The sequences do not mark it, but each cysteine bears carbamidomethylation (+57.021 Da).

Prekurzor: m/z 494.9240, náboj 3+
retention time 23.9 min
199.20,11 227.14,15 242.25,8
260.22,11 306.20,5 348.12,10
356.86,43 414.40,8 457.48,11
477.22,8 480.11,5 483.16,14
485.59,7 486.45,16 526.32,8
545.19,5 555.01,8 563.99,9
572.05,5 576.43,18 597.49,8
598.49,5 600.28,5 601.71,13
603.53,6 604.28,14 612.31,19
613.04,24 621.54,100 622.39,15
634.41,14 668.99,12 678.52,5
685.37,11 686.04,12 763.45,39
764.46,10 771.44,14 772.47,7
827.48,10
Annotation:
y2 +LK 260.22
y4 +HE 526.32
y5(2+) +W 356.86
y6 +D 827.48
y6(2+) 414.40
y9(2+) +EGI 563.99
y10(2+) +D 621.54
y11(2+) +K 685.37
y11(3+) 457.48
b2 +LK 242.25
b7 771.44
b11(2+) 668.99
y9-18(2+) 555.01
b10-18(2+) 603.53
b10(2+) or y10-18(2+) 612.31
b7 M+1 772.47
Interpretation: LKDEGIDWHELK - 0.99
PTMs: none
Formula: C67H103N17O21
Theoretical neutral mass: 1481.7514 Da
Error: -0.9 ppm
Matched intensity: 50%
Backbone bonds with an ion: 8 of 11
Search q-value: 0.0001
Protein: Uncharacterized protein (Tb11.03.0960, Q387N4)
Position in protein: 83-94
Organism: Trypanosoma brucei
Stretches of unproven order: E4-I6, H9-E10

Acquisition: Biological source: Trypanosoma brucei brucei TREU927. Sample details: strain: TREU927; material: affinity-purified mitoribosomal small subunit assembly intermediate. The peptides result from digestion with trypsin. Acquisition was done on LTQ Orbitrap Elite. MS2 resolution: low (0.5 m/z tolerance).